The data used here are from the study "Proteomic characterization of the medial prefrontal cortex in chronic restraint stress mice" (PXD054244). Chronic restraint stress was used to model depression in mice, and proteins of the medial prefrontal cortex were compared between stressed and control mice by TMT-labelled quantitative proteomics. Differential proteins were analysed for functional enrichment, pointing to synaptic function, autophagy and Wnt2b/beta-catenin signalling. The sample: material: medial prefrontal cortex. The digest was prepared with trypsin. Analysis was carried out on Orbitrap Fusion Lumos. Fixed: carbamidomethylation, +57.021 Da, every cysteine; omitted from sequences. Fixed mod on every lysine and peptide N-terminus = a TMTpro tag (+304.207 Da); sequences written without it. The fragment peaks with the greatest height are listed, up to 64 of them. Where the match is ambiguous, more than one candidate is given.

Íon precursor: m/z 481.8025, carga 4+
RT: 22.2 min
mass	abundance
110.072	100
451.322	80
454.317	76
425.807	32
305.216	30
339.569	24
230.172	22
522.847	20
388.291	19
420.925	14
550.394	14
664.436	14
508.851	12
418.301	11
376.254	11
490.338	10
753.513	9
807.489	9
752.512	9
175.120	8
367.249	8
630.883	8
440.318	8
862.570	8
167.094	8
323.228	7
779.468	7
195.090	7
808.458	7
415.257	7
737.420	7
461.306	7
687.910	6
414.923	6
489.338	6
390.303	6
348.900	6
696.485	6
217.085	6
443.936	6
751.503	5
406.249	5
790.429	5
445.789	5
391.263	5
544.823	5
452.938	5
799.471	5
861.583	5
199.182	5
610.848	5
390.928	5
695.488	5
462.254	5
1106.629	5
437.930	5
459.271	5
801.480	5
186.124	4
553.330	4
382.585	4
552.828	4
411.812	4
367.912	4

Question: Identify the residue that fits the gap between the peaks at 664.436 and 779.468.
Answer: A difference of 115.032 is observed; it matches aspartate (D), residue mass 115.027.

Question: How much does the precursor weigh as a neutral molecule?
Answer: 1923.181 Da. Working: subtract the proton mass 1.00728 from the m/z, then multiply by 4.

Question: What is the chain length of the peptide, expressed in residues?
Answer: Number of residues: 9.

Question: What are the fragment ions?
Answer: 110.072 imm(H), 167.094 internal GH-CO, 195.090 internal GH, 217.085 internal TD, 305.216 intact tag, 348.900 b_4+++, 382.585 b_5+++, 390.303 a_1, 418.301 b_1, 420.925 b_6+++, 425.807 b_2++, 451.322 y_1, 454.317 b_3++, 490.338 internal KG, 522.847 b_4++, 550.394 y_2, 630.883 b_6++, 664.436 y_3, 687.910 b_7++, 779.468 y_4

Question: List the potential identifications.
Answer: LKGHTDNVK
Conf.: secure, 99%

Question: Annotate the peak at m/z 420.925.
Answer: m/z 420.925: b_6+++, the first 6 residues (LKGHTD), charge 3+.

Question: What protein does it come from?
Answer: WD repeat-containing protein 48 (Wdr48, Q8BH57), residues 206 to 214.

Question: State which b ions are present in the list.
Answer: b1, b2, b3, b4, b5, b6 and b7.

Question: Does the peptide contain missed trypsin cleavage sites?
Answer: Yes; the enzyme missed 1, after K2.